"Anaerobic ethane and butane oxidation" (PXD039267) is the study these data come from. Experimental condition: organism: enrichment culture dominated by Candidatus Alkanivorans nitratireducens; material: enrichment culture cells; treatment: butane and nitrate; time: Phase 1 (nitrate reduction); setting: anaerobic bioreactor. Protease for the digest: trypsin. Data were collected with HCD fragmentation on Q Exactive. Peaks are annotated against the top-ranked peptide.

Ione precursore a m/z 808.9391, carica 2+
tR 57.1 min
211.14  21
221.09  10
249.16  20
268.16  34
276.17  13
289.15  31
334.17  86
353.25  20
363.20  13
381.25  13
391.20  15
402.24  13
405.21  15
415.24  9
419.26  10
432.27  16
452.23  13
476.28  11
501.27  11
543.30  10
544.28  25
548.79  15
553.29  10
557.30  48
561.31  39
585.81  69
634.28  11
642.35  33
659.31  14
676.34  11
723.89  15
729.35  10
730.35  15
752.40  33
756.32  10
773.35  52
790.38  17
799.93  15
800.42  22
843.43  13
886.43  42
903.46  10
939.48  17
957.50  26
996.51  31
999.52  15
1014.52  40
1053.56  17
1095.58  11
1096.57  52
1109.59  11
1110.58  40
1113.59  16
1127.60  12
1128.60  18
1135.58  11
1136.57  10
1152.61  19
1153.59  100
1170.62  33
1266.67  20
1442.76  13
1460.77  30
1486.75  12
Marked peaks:
m/z 211.14: internal PL
m/z 221.09: internal GY
m/z 268.16: internal LGP
m/z 334.17: b3
m/z 381.25: internal LGPL
m/z 391.20: internal GYLG
m/z 415.24: y3-NH3
m/z 432.27: y3
m/z 452.23: y7++
m/z 543.30: y4-H2O
m/z 544.28: y4-NH3
m/z 548.79: y9-NH3++
m/z 553.29: internal PLIND
m/z 557.30: y9++
m/z 561.31: y4
m/z 585.81: y10++
m/z 642.35: y11++
m/z 659.31: y5-NH3
m/z 676.34: y5
m/z 723.89: y12++
m/z 752.40: y13++
m/z 773.35: y6-NH3
m/z 790.38: y6
m/z 799.93: p-H2O++
m/z 800.42: p-NH3++
m/z 886.43: y7-NH3
m/z 903.46: y7
m/z 999.52: y8-NH3
m/z 1095.58: y9-H2O
m/z 1096.57: y9-NH3
m/z 1113.59: y9
m/z 1152.61: y10-H2O
m/z 1153.59: y10-NH3
m/z 1170.62: y10
m/z 1266.67: y11-NH3
m/z 1442.76: b13
m/z 1486.75: y13-NH3
Candidate sequences: {"IGYLGPLINDETRR": "near certain, 99%"}
Elemental formula: C71H117N21O22
Precursor error: -2.8 ppm
Matched intensity: 67%
Bond coverage: 11 of 13
Measured neutral mass: 1615.864 Da
Peptide ends: one end was not made by the enzyme